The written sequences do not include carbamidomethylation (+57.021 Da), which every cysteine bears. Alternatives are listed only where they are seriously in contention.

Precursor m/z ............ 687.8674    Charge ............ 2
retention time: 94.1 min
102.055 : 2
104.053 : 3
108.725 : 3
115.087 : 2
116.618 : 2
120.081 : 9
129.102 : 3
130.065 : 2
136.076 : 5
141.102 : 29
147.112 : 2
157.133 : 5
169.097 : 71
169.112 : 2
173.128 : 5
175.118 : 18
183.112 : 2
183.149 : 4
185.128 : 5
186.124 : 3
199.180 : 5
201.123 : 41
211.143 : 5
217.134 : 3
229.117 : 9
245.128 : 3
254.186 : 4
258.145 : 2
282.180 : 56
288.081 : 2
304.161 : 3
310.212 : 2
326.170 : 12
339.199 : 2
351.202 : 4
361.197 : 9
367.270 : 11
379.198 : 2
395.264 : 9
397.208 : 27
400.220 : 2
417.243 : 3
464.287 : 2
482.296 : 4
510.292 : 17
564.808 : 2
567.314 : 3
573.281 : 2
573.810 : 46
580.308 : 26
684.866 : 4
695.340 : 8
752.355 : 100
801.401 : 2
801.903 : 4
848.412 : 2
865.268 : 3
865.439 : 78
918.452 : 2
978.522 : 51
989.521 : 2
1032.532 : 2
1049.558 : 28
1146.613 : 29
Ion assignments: y1+ 175.118, y2+ 304.161, y3+ 417.243, y4+ 580.308, y5+ 695.340, y6+ 752.355, y7+ 865.439, y8+ 978.522, y9+ 1049.558, y10+ 1146.613, y10++ 573.810, b2+ 229.117, b3+ 326.170, b4+ 397.208, b5+ 510.292, y3-NH3+ 400.220, y7-NH3+ 848.412, y9-NH3+ 1032.532, y10-H2O++ 564.808, b4-H2O+ 379.198, a2+ 201.123, a5+ 482.296, internal PA-CO 141.102, internal AL-CO 157.133, internal PA 169.097, internal LP-CO 183.149, internal AL 185.128, internal LP 211.143, internal LPA 282.180, internal LPAL 395.264, internal PALIGD 567.314, immonium E 102.055, immonium Y 136.076
Plausible peptides: {"DLPALIGDYLER": "secure"}
Chemical formula: C62H99N15O20
Monoisotopic mass: 1373.7191 Da
Precursor mass error: +0.8 ppm
Share of listed intensity explained: 87%
Backbone bonds with an ion: 10 of 11
Residues the ladder does not order: D1-L2

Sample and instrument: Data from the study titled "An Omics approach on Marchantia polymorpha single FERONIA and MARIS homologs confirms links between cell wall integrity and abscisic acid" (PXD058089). Species of origin: Marchantia polymorpha. Conditions of this sample: run type: fraction series; material: thallus with rhizoids; pooled conditions: Tak-1, Tak-2, Mpfer-1, Mpmri-1; extract: strong cation exchange fractionation; fraction: SCX fraction 8. Cleaved with trypsin. Acquisition: HCD on Q Exactive Plus.